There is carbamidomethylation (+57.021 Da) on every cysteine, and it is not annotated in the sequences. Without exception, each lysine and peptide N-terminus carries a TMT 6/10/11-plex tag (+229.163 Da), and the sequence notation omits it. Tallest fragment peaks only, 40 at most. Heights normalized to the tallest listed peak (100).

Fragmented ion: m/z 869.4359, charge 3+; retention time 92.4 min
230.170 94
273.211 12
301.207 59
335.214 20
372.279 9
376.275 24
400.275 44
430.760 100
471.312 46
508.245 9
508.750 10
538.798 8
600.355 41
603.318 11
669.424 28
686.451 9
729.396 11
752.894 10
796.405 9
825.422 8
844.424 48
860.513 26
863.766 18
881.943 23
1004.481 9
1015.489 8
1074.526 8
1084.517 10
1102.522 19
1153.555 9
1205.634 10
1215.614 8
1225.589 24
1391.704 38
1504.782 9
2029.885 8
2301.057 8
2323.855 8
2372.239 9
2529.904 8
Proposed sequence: AVAEEDNGSIGEETDSSPGRK 99%
Modified residues: only the fixed ones; Intensity explained: 89%; Cleavages seen: 14 of 20; Protein match: Stromal interaction molecule 1 (STIM1, Q13586); Protein positions: 652-672; Species: Homo sapiens
Assigned peaks:
376.275	y1
686.451	y4
860.513	y6
430.760	y6++
538.798	y8++
1205.634	y9
603.318	y9++
1391.704	y11
1504.782	y12
752.894	y12++
796.405	y13++
881.943	y15++
1153.555	y20++
301.207	b1
400.275	b2
471.312	b3
600.355	b4
729.396	b5
844.424	b6
1015.489	b8
1102.522	b9
1215.614	b10
669.424	y4-NH3
335.214	y4-NH3++
1084.517	b9-H2O
273.211	a1
372.279	a2
1074.526	a9
863.766	prec-NH3+++
230.170	tag ion

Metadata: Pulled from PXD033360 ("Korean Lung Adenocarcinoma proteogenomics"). Organism of origin: Homo sapiens. The sample: material: lung tissue; clinical group: never-smoker lung adenocarcinoma without EGFR or ALK alteration; extract: tryptic peptides, high-pH reversed-phase fraction, global proteome; fraction: 6. Proteins were cut into peptides with trypsin. Acquired on Q Exactive with HCD.